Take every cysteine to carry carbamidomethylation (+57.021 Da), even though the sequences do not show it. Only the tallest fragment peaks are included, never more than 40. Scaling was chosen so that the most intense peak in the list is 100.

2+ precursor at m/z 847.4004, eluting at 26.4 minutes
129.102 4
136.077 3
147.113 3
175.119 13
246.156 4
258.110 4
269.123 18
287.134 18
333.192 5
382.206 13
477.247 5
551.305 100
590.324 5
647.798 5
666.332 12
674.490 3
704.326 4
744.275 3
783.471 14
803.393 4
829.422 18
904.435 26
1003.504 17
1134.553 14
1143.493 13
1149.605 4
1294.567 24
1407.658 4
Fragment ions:
ion	m/z
y_1 +R	175.119
y_2 +A	246.156
y_5 +PAH	551.305
y_6 +D	666.332
y_7 +H	803.393
y_8 +T	904.435
y_9 +V	1003.504
y_10 +M	1134.553
y_11 +C	1294.567
y_11^2+	647.798
y_12 +I	1407.658
y_12^2+	704.326
b_4	287.134
b_11	1143.493
b_4-H2O	269.123
b_5-H2O	382.206
Peptide: GGATICMVTHDPAHAR, probability 99%
Calculated mass: 1692.7824 Da | Matched intensity: 80% | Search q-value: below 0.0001 | From protein: ABC transporter, ATP-binding protein (MXAN_7145, Q1CWG5) | Residues: 203-218 | Measured neutral mass: 1692.786 Da | Residues whose order the peaks leave open: G1-T4, P12-H14

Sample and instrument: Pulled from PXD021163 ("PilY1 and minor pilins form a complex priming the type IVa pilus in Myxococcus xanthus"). The sample is from Myxococcus xanthus DK 1622. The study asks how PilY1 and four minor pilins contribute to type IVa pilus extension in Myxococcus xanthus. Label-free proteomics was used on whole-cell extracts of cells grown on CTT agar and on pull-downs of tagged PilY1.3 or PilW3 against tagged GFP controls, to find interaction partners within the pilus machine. Sample details: strain: DK1622 derivative. The proteins were cleaved with trypsin. Spectra were acquired on Q Exactive.